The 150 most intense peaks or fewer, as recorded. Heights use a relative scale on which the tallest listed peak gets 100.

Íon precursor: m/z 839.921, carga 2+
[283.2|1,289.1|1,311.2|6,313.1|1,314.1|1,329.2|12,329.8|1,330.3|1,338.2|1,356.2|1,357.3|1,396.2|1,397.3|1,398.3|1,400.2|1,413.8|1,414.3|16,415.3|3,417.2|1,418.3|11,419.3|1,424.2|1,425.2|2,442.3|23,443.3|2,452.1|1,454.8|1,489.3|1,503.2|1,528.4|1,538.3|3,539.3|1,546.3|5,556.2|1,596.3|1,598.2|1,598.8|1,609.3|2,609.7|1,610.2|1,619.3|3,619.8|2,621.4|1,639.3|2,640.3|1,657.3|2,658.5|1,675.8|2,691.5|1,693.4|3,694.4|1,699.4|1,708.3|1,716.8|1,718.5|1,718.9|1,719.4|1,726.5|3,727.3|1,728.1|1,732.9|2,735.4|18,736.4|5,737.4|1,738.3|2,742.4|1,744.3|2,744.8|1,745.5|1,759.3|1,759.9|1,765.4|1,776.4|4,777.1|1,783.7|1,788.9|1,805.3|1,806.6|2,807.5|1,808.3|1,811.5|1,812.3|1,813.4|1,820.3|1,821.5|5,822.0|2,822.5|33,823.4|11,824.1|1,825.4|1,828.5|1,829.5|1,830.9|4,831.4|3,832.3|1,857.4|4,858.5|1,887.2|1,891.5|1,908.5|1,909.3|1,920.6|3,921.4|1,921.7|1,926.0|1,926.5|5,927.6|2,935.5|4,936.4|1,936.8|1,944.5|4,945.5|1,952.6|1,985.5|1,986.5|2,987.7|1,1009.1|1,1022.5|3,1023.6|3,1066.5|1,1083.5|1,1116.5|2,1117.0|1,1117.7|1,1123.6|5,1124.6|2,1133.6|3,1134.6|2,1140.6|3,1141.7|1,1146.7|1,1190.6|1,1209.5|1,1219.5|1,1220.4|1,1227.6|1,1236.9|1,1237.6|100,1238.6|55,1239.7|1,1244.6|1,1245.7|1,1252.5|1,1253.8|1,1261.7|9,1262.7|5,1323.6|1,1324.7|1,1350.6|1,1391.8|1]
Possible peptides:
1. EILAETSISPWYNR | near certain
Elemental formula: C76H115N19O24
Theoretical neutral mass: 1677.8362 Da
Protein match: Prostaglandin E synthase 2 (AB1Y20_001201, A0AB34KCW6)
Taxon: Prymnesium parvum
Order not fixed by the main ion series: E1-E5, P10-R14
Fragment assignments: 735.4 is y5, 822.5 is y6, 935.5 is y7, 1022.5 is y8, 1123.6 is y9, 657.3 is b6, 744.3 is b7, 857.4 is b8, 944.5 is b9, 538.3 is b5-H2O, 726.5 is b7-H2O, 926.5 is b9-H2O, 830.9 is parent-H2O++, 539.3 is b5-H2O isotope, 658.5 is b6 isotope, 727.3 is b7-H2O isotope, 736.4 is y5 isotope, 823.4 is y6 isotope, 858.5 is b8 isotope, 936.4 is y7 isotope, 945.5 is b9 isotope, 1124.6 is y9 isotope

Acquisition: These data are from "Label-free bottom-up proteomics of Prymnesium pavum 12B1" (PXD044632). The origin of the sample is Prymnesium parvum. Bottom-up label-free proteomics of the haptophyte alga Prymnesium parvum strain 12B1, aimed at finding tryptic peptides that confirm expression of the putative giant PKZILLA polyketide synthase proteins. One cell pellet was digested and injected three times as technical replicates. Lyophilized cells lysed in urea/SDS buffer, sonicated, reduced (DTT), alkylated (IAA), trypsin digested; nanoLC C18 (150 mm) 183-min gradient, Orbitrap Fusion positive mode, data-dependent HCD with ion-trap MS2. Sample conditions: strain: 12B1; material: lyophilized cell pellet; extract: tryptic peptides (urea/SDS lysate). Peptides were produced with trypsin as the protease. How were the spectra acquired? On Orbitrap Fusion, using CID. Fragment m/z values are accurate only to about 0.5.